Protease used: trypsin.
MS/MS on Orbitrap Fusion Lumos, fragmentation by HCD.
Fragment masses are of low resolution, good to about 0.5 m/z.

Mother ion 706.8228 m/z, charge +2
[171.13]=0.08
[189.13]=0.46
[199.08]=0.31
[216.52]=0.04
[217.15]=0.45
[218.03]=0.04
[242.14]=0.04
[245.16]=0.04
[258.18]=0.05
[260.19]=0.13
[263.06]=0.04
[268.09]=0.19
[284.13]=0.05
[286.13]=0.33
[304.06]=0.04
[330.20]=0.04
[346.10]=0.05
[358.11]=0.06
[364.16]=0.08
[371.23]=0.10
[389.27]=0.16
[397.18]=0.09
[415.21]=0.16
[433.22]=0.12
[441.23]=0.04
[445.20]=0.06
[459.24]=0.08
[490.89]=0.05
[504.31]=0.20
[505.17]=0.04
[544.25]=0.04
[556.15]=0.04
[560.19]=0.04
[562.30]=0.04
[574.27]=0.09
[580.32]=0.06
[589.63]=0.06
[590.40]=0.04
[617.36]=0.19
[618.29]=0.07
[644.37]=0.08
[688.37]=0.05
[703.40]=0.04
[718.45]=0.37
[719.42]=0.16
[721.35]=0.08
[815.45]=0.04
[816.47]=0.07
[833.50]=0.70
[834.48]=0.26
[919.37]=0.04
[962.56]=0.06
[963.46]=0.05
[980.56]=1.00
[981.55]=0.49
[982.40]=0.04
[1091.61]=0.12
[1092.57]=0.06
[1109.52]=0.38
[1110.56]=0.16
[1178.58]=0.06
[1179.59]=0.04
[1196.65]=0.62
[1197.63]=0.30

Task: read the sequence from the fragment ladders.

The precursor, m/z 706.8228 with charge state 2+, has neutral mass 1411.631 Da.

Start at 19.018 (water plus a proton) and follow the y series from the C-terminus:
y2 260.19: +241.17 = tentatively K/Q + L/I, order unknown
y3 389.27: +129.08 = E
y4 504.31: +115.04 = D
y5 617.36: +113.05 = L/I
y6 718.45: +101.09 = T
y7 833.50: +115.05 = D
y8 980.56: +147.06 = F
y9 1109.52: +128.96 = E
y10 1196.65: +87.13 = S
Mass difference, last y ion to MH+: 215.99 = tentatively C + L/I, or D + T, or E + S, order unknown

From a start of one proton (1.007), the b ions read from the N-terminal end:
b2 217.15: +216.14 = tentatively C + L/I, or D + T, or E + S, order unknown
b3 304.06: +86.91 = S
b4 433.22: +129.16 = E
b5 580.32: +147.10 = F

Putting the steps together: [216.14]SEFDTLDE[241.17]. This is not a full sequence. Leu and Ile weigh the same, so both are written L.

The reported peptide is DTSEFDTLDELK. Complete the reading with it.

- DT: calculated 216.075, observed 216.14
- LK: calculated 241.179, observed 241.17
The peptide's calculated mass is 1411.635 Da.

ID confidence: 0.99
Marked peaks: 260.19 y2; 389.27 y3; 504.31 y4; 617.36 y5; 718.45 y6; 833.50 y7; 980.56 y8; 490.89 y8^2+; 1109.52 y9; 1196.65 y10; 217.15 b2; 304.06 b3; 433.22 b4; 580.32 b5; 242.14 y2-H2O; 371.23 y3-H2O; 815.45 y7-H2O; 816.47 y7-NH3; 962.56 y8-H2O; 1091.61 y9-H2O; 1178.58 y10-H2O; 199.08 b2-H2O; 286.13 b3-H2O; 415.21 b4-H2O; 562.30 b5-H2O; 189.13 a2; 505.17 y4 isotope; 618.29 y5 isotope; 719.42 y6 isotope; 834.48 y7 isotope; 981.55 y8 isotope; 1110.56 y9 isotope; 1197.63 y10 isotope